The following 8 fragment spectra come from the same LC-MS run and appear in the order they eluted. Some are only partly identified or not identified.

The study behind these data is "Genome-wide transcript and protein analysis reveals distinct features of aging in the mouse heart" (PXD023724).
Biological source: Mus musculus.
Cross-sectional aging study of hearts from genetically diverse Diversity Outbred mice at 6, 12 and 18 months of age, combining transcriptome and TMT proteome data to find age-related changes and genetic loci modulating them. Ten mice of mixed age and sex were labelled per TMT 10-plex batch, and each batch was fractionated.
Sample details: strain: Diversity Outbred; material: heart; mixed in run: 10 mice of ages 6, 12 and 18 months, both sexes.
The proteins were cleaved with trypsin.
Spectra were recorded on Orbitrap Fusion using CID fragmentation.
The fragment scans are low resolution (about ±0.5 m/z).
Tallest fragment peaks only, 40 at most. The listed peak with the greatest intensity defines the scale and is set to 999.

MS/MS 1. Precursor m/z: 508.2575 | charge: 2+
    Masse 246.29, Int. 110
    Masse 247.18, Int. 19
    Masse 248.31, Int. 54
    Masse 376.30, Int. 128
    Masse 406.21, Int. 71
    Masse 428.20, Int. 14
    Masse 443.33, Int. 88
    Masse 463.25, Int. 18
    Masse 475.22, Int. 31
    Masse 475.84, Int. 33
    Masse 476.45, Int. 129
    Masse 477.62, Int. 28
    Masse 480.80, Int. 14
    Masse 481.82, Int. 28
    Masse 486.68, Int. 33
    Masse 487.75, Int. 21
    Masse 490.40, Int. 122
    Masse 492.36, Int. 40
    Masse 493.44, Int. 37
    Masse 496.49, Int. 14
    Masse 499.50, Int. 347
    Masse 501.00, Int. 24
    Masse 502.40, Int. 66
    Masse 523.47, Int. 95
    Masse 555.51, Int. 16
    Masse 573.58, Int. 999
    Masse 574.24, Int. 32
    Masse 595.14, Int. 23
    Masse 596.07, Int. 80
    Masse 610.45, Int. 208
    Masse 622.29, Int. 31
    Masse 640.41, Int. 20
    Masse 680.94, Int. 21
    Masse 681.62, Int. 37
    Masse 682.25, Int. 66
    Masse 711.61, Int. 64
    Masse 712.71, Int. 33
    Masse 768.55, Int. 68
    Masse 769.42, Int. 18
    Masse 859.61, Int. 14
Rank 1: C[+57.0215]SGTSFK[+229.1629] 0.99
Intensity explained: 35%; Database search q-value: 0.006
Peak labels: p-18^2 at 499.50, y3 at 610.45, y1 at 376.30, y2 at 523.47, b4 at 406.21, y5 at 768.55, y4 at 711.61, b2 at 248.31, y4+i at 712.71, b5-18 at 475.22, b6-18 at 622.29, b6 at 640.41, y5+i at 769.42

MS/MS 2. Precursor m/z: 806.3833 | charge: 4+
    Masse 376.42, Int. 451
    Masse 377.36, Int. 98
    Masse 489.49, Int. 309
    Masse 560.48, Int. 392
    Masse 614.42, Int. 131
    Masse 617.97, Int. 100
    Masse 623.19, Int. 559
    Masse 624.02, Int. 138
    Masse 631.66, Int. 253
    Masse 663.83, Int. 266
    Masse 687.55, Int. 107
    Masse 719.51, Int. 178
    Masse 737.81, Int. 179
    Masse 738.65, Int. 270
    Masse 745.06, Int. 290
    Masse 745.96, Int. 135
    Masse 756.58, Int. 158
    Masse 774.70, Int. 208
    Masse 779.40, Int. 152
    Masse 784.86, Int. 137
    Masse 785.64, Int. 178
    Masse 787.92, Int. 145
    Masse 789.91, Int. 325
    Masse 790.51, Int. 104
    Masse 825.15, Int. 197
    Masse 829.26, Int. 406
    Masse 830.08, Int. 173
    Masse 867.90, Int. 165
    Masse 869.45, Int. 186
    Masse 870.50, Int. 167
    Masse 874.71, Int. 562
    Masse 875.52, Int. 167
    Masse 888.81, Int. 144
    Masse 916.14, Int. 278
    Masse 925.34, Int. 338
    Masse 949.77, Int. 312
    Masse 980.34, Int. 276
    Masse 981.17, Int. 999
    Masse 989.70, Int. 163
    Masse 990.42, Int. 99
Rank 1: [+229.1629]-MTEQPMM[+15.9949]C[+57.0215]AYC[+57.0215]VTEPSAGSDVAAIK[+229.1629] via the M+1 peak 0.40; [+229.1629]-MTEQPM[+15.9949]MC[+57.0215]AYC[+57.0215]VTEPSAGSDVAAIK[+229.1629] via the M+1 peak 0.35; [+229.1629]-M[+15.9949]TEQPMMC[+57.0215]AYC[+57.0215]VTEPSAGSDVAAIK[+229.1629] via the M+1 peak 0.10
The site of the modification is ambiguous.
Peak labels for the first candidate: b12^2 at 874.71, y11^2 at 623.19, y1 at 376.42, y3 at 560.48, b13^2 at 925.34, y2 at 489.49, b13-18^2 at 916.14, y4 at 631.66, b4 at 719.51, y15^2 at 867.90, y8 at 989.70, y12^2 at 687.55, y1+i at 377.36

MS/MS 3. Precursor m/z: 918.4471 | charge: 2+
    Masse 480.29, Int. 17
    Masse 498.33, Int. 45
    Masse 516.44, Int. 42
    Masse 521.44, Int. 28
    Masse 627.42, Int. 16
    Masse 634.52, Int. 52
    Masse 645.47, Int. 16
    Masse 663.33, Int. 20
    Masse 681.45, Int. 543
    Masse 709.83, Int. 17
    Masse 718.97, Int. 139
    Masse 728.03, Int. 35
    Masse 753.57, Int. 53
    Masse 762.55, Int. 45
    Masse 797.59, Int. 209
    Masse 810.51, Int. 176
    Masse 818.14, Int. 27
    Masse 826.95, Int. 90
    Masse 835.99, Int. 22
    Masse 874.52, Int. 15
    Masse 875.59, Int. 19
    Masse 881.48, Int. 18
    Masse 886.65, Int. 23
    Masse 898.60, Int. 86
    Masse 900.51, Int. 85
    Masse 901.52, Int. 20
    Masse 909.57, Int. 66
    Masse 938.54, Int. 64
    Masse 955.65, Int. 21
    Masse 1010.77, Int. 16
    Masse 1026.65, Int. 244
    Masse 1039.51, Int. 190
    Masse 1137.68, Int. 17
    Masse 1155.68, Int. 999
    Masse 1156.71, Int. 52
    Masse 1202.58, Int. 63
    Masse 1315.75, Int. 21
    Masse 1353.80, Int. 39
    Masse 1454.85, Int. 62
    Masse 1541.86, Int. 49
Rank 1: [+229.1629]-YQLYTGAEPTTSEF 0.99
Intensity explained: 78%; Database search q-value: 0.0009
Peak labels: b8 at 1155.68, y6 at 681.45, b7 at 1026.65, b4 at 797.59, y10 at 1039.51, y7 at 810.51, b5 at 898.60, p-18^2 at 909.57, y11 at 1202.58, b11 at 1454.85, b3 at 634.52, b8+i at 1156.71, b12 at 1541.86, b10 at 1353.80, b2 at 521.44, b6 at 955.65, y12 at 1315.75, b8-18 at 1137.68

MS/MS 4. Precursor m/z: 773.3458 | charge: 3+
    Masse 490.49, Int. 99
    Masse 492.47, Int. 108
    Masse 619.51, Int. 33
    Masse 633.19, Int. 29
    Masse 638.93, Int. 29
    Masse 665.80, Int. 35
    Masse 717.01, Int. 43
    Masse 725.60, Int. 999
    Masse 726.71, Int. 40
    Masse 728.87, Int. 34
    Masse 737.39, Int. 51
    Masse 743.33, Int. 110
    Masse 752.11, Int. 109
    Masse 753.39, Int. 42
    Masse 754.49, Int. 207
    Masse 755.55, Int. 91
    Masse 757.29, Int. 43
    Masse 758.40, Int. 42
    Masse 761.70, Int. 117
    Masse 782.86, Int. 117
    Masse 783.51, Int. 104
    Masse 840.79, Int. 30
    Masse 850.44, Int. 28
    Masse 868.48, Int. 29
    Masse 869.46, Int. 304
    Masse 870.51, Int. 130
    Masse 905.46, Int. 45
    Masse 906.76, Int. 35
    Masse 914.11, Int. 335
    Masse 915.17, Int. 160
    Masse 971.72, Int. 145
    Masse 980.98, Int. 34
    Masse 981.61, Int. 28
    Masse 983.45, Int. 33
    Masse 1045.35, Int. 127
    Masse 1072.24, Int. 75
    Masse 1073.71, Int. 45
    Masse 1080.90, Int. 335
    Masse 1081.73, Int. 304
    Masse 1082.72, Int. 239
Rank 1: [+229.1629]-FDFDDGGAYC[+57.0215]GGWEGGK[+229.1629] with a sodium ion in place of a proton (+21.982 Da); the site is not settled 0.90
Peak labels: y12^2 at 725.60, y15^2 at 914.11, b5 at 869.46, b4 at 754.49, y16^2 at 971.72, b5+i at 870.51, y13^2 at 782.86, b2 at 492.47, y3 at 490.49, b4+i at 755.55, b7 at 983.45, y14^2 at 840.79, y9^2 at 633.19

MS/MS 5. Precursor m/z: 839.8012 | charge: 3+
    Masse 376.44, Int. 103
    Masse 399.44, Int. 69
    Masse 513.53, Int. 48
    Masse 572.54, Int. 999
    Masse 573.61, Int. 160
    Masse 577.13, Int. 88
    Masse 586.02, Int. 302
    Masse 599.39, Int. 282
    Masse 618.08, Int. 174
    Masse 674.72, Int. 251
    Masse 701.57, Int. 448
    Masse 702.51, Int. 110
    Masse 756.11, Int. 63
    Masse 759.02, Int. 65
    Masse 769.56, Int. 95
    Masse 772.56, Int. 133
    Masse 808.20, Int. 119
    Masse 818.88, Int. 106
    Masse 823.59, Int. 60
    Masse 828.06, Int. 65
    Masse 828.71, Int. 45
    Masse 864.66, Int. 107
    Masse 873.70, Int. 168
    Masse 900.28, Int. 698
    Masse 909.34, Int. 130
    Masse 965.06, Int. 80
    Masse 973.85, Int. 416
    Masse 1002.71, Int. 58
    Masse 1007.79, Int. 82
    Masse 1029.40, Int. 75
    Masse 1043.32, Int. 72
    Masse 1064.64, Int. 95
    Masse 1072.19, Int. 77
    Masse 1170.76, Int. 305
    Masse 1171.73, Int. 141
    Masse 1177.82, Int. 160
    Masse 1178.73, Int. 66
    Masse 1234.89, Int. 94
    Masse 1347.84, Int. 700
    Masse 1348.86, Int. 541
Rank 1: [+229.1629]-VLASN[+0.9840]EYGIGLPAETAEPVK[+229.1629] 0.90
Intensity explained: 84%; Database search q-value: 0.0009
Peak labels: y3 at 572.54, b11 at 1347.84, b16-18^2 at 900.28, b11+i at 1348.86, y4 at 701.57, b17^2 at 973.85, y9 at 1170.76, y9^2 at 586.02, b11^2 at 674.72, b10^2 at 618.08, y6 at 873.70, y3+i at 573.61, b9 at 1177.82, y9+i at 1171.73, y5 at 772.56, b16^2 at 909.34, y4+i at 702.51, b15-18^2 at 864.66, y1 at 376.44, b8 at 1064.64, b10 at 1234.89, b7 at 1007.79, b9+i at 1178.73, y13^2 at 756.11, y7 at 1002.71, b3 at 513.53, y14-18^2 at 828.71

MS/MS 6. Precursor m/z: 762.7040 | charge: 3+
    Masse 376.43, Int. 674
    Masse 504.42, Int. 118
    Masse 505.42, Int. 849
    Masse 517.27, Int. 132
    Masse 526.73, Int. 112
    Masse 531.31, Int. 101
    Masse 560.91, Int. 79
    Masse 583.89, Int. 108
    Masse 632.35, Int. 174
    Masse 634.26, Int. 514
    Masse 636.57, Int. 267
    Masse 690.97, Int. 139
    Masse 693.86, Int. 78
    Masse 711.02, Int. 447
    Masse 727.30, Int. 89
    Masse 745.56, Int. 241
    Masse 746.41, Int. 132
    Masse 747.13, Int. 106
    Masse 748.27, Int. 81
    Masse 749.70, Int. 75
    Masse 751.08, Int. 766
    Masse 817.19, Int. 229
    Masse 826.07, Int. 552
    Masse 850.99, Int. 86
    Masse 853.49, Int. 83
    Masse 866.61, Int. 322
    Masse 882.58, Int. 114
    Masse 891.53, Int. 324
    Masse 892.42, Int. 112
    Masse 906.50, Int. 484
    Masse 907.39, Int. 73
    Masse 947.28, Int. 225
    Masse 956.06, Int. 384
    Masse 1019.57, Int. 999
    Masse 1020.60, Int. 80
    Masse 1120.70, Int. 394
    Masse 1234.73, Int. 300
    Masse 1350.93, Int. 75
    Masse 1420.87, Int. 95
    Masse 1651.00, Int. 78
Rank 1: unknown

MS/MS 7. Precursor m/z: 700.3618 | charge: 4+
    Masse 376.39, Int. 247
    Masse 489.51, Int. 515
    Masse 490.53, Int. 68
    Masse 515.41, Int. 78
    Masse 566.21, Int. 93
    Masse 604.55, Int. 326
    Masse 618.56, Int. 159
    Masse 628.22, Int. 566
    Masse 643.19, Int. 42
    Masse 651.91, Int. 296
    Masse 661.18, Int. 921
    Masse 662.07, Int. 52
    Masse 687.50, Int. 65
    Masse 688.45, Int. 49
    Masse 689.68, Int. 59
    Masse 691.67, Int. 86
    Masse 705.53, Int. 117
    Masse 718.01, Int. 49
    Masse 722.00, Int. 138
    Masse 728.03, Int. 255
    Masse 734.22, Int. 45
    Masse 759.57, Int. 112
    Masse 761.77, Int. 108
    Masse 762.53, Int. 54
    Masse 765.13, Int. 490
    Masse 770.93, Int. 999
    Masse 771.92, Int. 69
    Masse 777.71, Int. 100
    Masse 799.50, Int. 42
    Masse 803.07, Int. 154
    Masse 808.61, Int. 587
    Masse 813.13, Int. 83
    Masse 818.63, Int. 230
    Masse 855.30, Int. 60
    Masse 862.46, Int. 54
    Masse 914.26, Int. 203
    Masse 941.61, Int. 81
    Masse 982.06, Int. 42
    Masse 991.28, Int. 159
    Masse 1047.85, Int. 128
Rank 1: [+229.1629]-GEVPC[+57.0215]TVTTASPLDDAVLSELK[+229.1629] with a calcium ion in place of two protons (+37.947 Da); the site is not settled 0.90
Peak labels: y2 at 489.51, y1 at 376.39, y5 at 818.63, y15^2 at 914.26, y3 at 618.56, b17^2 at 991.28, b18^2 at 1047.85, y4 at 705.53, y12^2 at 777.71, y13^2 at 813.13, b16^2 at 941.61, b3 at 515.41, y2+i at 490.53, y4-18 at 687.50, y11^2 at 734.22, b17-18^2 at 982.06

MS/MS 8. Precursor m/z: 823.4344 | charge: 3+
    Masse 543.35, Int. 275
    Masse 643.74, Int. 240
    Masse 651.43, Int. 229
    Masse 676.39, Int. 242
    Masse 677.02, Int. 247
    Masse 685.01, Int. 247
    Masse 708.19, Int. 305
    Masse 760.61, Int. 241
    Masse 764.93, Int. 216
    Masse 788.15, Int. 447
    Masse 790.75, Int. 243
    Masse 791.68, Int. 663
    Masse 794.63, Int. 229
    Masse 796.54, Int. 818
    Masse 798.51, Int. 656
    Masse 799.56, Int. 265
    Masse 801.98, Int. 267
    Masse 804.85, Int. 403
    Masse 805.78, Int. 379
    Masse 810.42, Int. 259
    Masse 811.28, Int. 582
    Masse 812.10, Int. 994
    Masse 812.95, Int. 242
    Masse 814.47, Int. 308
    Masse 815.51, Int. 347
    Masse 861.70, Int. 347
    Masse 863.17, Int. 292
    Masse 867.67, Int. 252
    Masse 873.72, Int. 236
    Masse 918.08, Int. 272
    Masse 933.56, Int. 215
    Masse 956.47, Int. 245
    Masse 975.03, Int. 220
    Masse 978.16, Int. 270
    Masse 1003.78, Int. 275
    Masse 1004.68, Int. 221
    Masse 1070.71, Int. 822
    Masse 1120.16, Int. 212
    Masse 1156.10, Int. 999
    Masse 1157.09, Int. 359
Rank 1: unidentified